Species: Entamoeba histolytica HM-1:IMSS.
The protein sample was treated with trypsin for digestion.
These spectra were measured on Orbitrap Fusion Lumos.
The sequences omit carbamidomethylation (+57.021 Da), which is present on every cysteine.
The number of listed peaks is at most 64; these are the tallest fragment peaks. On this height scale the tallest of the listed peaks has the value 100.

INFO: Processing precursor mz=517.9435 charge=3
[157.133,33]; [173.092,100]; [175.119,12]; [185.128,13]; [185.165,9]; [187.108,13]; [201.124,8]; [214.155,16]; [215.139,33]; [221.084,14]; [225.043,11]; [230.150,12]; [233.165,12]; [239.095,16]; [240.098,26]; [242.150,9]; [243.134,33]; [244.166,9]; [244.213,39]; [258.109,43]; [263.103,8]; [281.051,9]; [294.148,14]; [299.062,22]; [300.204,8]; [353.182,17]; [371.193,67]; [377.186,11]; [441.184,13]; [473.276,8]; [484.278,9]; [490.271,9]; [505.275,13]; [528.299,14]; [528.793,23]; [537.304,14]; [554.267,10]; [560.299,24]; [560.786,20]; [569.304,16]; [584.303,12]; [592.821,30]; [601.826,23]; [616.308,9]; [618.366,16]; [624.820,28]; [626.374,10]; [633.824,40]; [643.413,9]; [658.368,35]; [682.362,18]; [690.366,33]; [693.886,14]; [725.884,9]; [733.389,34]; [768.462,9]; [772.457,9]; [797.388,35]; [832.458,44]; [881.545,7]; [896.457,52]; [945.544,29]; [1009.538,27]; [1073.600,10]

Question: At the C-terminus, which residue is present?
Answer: Lysine (K).

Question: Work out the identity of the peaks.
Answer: 294.148 is y2 +M(ox)K | 441.184 is y3 +M(ox) | 554.267 is y4 +L | 682.362 is y5 +K | 797.388 is y6 +D | 896.457 is y7 +V | 1009.538 is y8 +I | 505.275 is y8^2+ | 569.304 is y9^2+ +Q | 633.824 is y10^2+ +E | 690.366 is y11^2+ +I | 725.884 is y12^2+ +A | 173.092 is b2 +TA | 230.150 is y2-CH4SO | 377.186 is y3-CH4SO | 490.271 is y4-CH4SO | 618.366 is y5-CH4SO | 733.389 is y6-CH4SO | 832.458 is y7-CH4SO | 945.544 is y8-CH4SO | 473.276 is y8-CH4SO^2+ | 1073.600 is y9-CH4SO | 537.304 is y9-CH4SO^2+ | 560.299 is y9-H2O^2+ | 560.786 is y9-NH3^2+ | 601.826 is y10-CH4SO^2+ | 624.820 is y10-H2O^2+ | 658.368 is y11-CH4SO^2+ | 693.886 is y12-CH4SO^2+ | 353.182 is internal IEQ-H2O | 371.193 is internal IEQ | 484.278 is internal IEQI

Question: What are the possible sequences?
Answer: TAIEQIVDKLM(ox)M(ox)K [high]

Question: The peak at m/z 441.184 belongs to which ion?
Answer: m/z 441.184, ion y3, the last 3 residues (MMK), charge 1+.